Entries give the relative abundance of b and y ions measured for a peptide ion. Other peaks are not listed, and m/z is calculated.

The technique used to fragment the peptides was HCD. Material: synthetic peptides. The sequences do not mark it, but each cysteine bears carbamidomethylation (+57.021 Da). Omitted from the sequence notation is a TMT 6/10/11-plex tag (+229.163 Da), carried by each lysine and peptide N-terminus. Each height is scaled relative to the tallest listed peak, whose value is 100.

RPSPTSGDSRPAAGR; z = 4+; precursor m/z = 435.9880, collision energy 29
175.119 / 1.1 <y1>
236.137 / 3.2 <y5 2+>
285.682 / 1.1 <b3 2+>
357.704 / 100.0 <y7 2+>
374.215 / 1.1 <y4>
424.228 / 7.4 <b10 3+>
428.248 / 1.1 <b6 2+>
456.759 / 2.1 <b7 2+>
471.267 / 12.8 <y5>
487.244 / 3.2 <y10 2+>
503.937 / 1.1 <b13 3+>
514.272 / 89.4 <b8 2+>
522.944 / 2.1 <b14 3+>
537.768 / 2.1 <y11 2+>
557.788 / 2.1 <b9 2+>
586.294 / 4.3 <y12 2+>
678.337 / 1.1 <y14 2+>

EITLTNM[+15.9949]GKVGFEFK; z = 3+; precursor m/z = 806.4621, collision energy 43
359.213 / 100.0 <b1>
376.276 / 36.0 <y1>
472.297 / 41.0 <b2>
523.344 / 24.0 <y2>
573.345 / 40.0 <b3>
652.387 / 10.0 <y3>
656.905 / 2.0 <y7 2+>
685.416 / 6.0 <y8 2+>
686.429 / 20.0 <b4>
781.455 / 3.0 <b10 2+>
787.476 / 11.0 <b5>
799.455 / 5.0 <y4>
856.477 / 23.0 <y5>
883.500 / 3.0 <b12 2+>
901.519 / 7.0 <b6>
955.545 / 9.0 <y6>

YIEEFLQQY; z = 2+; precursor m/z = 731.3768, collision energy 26
182.081 / 6.0 <y1>
310.140 / 15.0 <y2>
393.234 / 1.0 <b1>
438.198 / 5.0 <y3>
506.318 / 4.0 <b2>
551.282 / 1.0 <y4>
635.360 / 6.0 <b3>
764.403 / 42.0 <b4>
911.471 / 100.0 <b5>
1024.555 / 82.0 <b6>
1152.614 / 58.0 <b7>
1280.672 / 2.0 <b8>

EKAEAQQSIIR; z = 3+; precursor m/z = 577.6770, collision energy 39
175.119 / 100.0 <y1>
288.203 / 9.5 <y2>
358.739 / 16.2 <b2 2+>
359.213 / 14.9 <b1>
394.258 / 12.2 <b3 2+>
401.287 / 6.8 <y3>
458.779 / 59.5 <b4 2+>
488.319 / 14.9 <y4>
494.297 / 39.2 <b5 2+>
558.327 / 60.8 <b6 2+>
616.378 / 10.8 <y5>
622.356 / 52.7 <b7 2+>
665.872 / 58.1 <b8 2+>
686.909 / 16.2 <y10 2+>
722.414 / 13.5 <b9 2+>
744.436 / 10.8 <y6>
778.956 / 23.0 <b10 2+>
815.473 / 25.7 <y7>
944.516 / 8.1 <y8>
1015.553 / 6.8 <y9>

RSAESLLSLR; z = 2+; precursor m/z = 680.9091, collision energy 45
175.119 / 100.0 <y1>
288.203 / 7.0 <y2>
301.205 / 6.0 <y5 2+>
375.235 / 7.0 <y3>
380.711 / 24.0 <b5 2+>
386.271 / 13.0 <b1>
437.253 / 20.0 <b6 2+>
488.319 / 5.0 <y4>
493.795 / 6.0 <b7 2+>
673.383 / 13.0 <b4>
688.435 / 17.0 <y6>
760.415 / 14.0 <b5>
817.478 / 5.0 <y7>
873.499 / 18.0 <b6>
888.515 / 5.0 <y8>
975.547 / 19.0 <y9>
986.583 / 6.0 <b7>
1073.615 / 6.0 <b8>

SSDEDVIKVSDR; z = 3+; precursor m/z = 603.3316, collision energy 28
175.119 / 72.0 <y1>
317.202 / 3.0 <b1>
377.178 / 4.0 <y3>
417.256 / 3.0 <y5 2+>
473.798 / 5.0 <y6 2+>
476.246 / 4.0 <y4>
519.261 / 33.0 <b3>
523.332 / 100.0 <y7 2+>
580.845 / 9.0 <y8 2+>
645.367 / 40.0 <y9 2+>
648.304 / 7.0 <b4>
666.874 / 15.0 <b8 2+>
716.408 / 10.0 <b9 2+>
746.396 / 5.0 <y11 2+>
759.924 / 4.0 <b10 2+>
763.331 / 52.0 <b5>
817.438 / 54.0 <b11 2+>
862.399 / 9.0 <b6>

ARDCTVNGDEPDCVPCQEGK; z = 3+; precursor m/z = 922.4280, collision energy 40
286.671 / 6.0 <b3 2+>
301.207 / 5.0 <b1>
376.276 / 20.0 <y1>
417.210 / 9.0 <b5 2+>
425.718 / 2.0 <y5 2+>
433.297 / 63.0 <y2>
457.308 / 9.0 <b2>
466.745 / 4.0 <b6 2+>
474.245 / 5.0 <y6 2+>
523.766 / 12.0 <b7 2+>
552.277 / 6.0 <b8 2+>
562.340 / 40.0 <y3>
572.335 / 16.0 <b3>
609.790 / 99.0 <b9 2+>
661.308 / 2.0 <y9 2+>
674.312 / 25.0 <b10 2+>
690.398 / 27.0 <y4>
722.838 / 6.0 <b11 2+>
780.352 / 33.0 <b12 2+>
833.414 / 8.0 <b5>
850.429 / 26.0 <y5>
860.379 / 2.0 <y13 2+>
932.482 / 6.0 <b6>
947.482 / 100.0 <y6>
1046.550 / 12.0 <y7>
1103.547 / 7.0 <b8>
1206.581 / 3.0 <y8>
1218.573 / 66.0 <b9>
1321.608 / 3.0 <y9>
1347.616 / 18.0 <b10>
1418.661 / 2.0 <y10>
1559.696 / 15.0 <b12>
1719.726 / 3.0 <b13>